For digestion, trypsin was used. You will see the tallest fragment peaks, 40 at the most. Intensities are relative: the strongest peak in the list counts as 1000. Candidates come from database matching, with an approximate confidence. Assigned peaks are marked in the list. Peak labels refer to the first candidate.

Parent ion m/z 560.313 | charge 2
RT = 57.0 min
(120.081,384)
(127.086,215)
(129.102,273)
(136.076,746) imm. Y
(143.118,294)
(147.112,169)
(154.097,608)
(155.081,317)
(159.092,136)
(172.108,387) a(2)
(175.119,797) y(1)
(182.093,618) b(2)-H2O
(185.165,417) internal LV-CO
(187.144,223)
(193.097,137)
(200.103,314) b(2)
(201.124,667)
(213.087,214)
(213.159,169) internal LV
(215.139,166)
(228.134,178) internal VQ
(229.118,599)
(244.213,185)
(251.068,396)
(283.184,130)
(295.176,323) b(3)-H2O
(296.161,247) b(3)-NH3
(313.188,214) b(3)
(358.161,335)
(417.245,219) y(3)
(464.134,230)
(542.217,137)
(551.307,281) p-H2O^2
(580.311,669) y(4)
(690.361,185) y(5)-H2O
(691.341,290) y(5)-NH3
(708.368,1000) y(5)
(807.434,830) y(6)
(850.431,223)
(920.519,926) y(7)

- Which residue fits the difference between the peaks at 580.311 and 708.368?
  Taking the difference yields 128.057, in agreement with glutamine (Q), residue mass 128.059.

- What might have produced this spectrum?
  QALVQYLER
Probability: 0.99

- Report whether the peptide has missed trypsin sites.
  No missed sites.